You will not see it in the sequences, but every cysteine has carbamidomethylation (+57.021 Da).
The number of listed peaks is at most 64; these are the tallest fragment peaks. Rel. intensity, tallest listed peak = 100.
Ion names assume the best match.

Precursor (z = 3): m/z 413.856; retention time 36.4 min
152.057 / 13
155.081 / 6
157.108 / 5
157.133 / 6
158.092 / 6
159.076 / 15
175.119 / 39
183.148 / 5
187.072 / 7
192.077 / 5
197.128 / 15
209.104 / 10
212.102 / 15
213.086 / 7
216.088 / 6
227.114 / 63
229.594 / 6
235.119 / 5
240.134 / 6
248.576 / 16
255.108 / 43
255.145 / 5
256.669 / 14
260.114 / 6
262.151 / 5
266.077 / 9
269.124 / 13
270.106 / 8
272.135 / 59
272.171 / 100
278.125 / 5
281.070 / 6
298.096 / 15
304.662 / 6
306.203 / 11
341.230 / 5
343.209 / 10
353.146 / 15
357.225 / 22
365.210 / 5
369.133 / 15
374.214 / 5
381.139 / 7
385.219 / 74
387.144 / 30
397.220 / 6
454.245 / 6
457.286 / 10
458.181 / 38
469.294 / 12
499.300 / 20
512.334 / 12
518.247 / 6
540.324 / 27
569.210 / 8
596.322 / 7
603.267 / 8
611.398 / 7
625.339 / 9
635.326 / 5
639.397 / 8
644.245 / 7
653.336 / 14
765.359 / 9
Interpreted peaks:
y2+ 227.11
y3+ 387.14
y4+ 458.18
y4++ 229.59
y6+ 644.25
b2+ 272.14
b3+ 385.22
b6+ 653.34
y2-H2O+ 209.10
y3-H2O+ 369.13
y5-H2O+ 569.21
b2-NH3+ 255.11
b6-H2O+ 635.33
b7-NH3+ 765.36
a3+ 357.23
a6+ 625.34
PNG internal 269.12
Proposed peptide: DRLPNGEACHA
P(correct): 0.99
Also possible: -
Formula: C49H78N18O18S; Intensity explained: 44%; Cleavages seen: 7 of 10; Protein match: Uncharacterized protein (SPO2580, Q5LQB3); Position in protein: 112-122; Taxon: Ruegeria pomeroyi; Neutral mass: 1238.546 Da; Residues whose order the peaks leave open: D1-R2, P4-N5, H10-A11

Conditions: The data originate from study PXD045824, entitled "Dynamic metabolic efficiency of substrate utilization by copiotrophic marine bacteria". The study's record names Alteromonas macleodii and Ruegeria pomeroyi DSS-3. Enzyme: trypsin. Spectra were acquired on Orbitrap Fusion.